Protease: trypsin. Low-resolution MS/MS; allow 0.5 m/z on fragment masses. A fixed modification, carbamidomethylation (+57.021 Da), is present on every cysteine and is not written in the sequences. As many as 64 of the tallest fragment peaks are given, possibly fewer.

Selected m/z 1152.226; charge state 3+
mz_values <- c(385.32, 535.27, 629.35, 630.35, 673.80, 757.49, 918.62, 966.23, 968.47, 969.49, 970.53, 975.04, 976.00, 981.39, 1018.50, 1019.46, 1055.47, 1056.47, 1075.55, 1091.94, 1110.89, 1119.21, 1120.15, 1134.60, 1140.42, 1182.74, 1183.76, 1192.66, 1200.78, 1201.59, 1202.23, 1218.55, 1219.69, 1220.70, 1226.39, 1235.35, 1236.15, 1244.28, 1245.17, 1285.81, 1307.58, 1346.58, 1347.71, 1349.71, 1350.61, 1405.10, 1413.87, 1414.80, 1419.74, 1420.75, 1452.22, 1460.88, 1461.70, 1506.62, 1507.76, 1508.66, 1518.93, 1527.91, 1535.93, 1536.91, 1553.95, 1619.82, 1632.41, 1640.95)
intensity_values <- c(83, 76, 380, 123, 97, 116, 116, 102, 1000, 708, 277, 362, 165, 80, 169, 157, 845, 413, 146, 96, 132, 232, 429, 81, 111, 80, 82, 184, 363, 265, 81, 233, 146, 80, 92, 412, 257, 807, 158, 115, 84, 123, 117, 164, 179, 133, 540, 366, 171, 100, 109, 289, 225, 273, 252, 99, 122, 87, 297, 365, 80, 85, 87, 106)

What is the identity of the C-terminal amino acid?
Arginine, symbol R.

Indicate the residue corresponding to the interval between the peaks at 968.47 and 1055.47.
The match is serine (S): gap 87.00, residue mass 87.03.

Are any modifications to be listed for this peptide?
No modification to report.

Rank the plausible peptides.
LVHGGAPQSGDTWLSSGGQLCQYSPNQPFPLR
Confidence: firm, 99%

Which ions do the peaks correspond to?
385.32: y3
535.27: b6
629.35: y5
630.35: y5 isotope
673.80: y11^2
757.49: y6
918.62: b19^2
968.47: y8
969.49: y8 isotope
975.04: y17^2 or b20^2
1018.50: y18^2
1055.47: y9
1056.47: y9 isotope
1119.21: b22^2
1200.78: b23^2
1218.55: y10
1219.69: y10 isotope
1244.28: b24^2
1346.58: y11
1347.71: y11 isotope
1349.71: b26^2
1405.10: b27-NH3^2 or b27-H2O^2
1413.87: b27^2
1419.74: b14
1420.75: b14 isotope
1460.88: y26^2
1506.62: y12 or b15
1535.93: b29^2
1619.82: y13
1640.95: b31^2

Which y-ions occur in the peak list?
y3, y5, y6, y8, y9, y10, y11, y13, y18 and y26.

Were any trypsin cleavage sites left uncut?
None present.

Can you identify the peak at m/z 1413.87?
The peak at m/z 1413.87 is the ion b27^2, which here means the first 27 residues (LVHGGAPQSGDTWLSSGGQLCQYSPNQ), charge 2+.

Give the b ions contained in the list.
b6, b14, b19, b22, b23, b24, b26, b27, b29 and b31.